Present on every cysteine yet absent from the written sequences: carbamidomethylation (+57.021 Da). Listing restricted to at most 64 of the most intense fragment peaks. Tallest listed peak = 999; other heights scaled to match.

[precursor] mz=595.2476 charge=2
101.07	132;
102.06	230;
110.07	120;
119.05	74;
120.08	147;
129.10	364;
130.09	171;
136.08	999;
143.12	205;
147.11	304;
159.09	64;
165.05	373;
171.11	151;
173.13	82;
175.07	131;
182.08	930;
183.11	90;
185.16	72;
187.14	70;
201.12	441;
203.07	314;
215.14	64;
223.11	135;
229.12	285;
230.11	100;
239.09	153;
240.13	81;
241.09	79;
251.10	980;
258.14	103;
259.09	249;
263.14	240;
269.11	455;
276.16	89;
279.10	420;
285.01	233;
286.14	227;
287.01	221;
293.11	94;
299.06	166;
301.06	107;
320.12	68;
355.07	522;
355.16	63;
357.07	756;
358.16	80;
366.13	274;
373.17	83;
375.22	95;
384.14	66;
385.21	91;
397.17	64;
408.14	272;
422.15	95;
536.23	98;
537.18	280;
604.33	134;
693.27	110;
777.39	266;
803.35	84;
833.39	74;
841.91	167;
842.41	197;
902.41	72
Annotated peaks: 136.08 (Imm-Y), 251.10 (a2), 182.08 (y1), 269.11 (y2), 279.10 (b2), 537.18 (b4), 366.13 (y3-18), 408.14 (b3), 102.06 (Imm-E), 286.14 (EVG internal), 693.27 (b6), 536.23 (y5-18), 422.15 (YEE internal), 385.21 (VGID internal), 373.17 (GIDS internal), 358.16 (EEV internal), 384.14 (y3)
Putative peptide: DYEEVGIDSY (99%)
Mods: none; Elemental formula: C52H72N10O22; Calculated mass: 1188.4823 Da; Precursor error: -1.4 ppm; Matched intensity: 41%; Observed mass: 1188.481 Da

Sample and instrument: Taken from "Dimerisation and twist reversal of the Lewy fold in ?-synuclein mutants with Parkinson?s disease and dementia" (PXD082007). Origin (species): Homo sapiens. Sample conditions: material: brain; extract: sarkosyl-insoluble fraction; method: label-free LC-MS/MS, Q Exactive Plus. The peptides result from digestion with trypsin. The experiment used HCD for fragmentation.